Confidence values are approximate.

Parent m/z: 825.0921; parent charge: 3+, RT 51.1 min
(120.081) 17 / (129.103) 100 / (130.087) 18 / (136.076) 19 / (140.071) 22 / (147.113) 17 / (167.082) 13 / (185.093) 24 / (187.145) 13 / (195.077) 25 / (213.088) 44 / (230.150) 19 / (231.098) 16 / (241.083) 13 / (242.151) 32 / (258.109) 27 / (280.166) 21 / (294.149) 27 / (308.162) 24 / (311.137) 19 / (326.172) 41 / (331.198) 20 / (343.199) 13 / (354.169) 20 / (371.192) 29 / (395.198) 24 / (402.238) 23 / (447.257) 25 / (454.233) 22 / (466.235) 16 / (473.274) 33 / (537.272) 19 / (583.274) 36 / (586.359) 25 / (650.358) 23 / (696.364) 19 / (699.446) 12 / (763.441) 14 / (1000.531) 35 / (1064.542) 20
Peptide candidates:
- ETLQELYKEFKGDEILAATM[Oxidation]K | good, 90%
Mods: oxidation on M20 | Share of listed intensity explained: 78% | Protein match: RING-type E3 ubiquitin-protein ligase PPIL2 (PPIL2, Q13356) | Protein positions: 206-226 | Protein's organism: Homo sapiens | Measured neutral mass: 2472.254 Da
Interpreted peaks: 120.081 [F immonium]; 129.103 [y1-H2O]; 130.087 [y1-NH3]; 136.076 [Y immonium]; 147.113 [y1]; 213.088 [b2-H2O]; 230.150 [y2-CH4SO]; 231.098 [b2]; 242.151 [int LQ]; 258.109 [int QE]; 294.149 [y2]; 326.172 [b3-H2O]; 331.198 [y3-CH4SO]; 343.199 [int TLQ]; 371.192 [int LQE]; 395.198 [y3]; 402.238 [y4-CH4SO]; 454.233 [b4-H2O]; 466.235 [y4]; 473.274 [y5-CH4SO]; 537.272 [y5]; 583.274 [b5-H2O]; 586.359 [y6-CH4SO]; 650.358 [y6]; 696.364 [b6-H2O]; 699.446 [y7-CH4SO]; 763.441 [y7]; 1000.531 [y10-CH4SO]; 1064.542 [y10]

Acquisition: Sampled organism(s): Homo sapiens. The digest was prepared with trypsin. Which fragmentation method? HCD.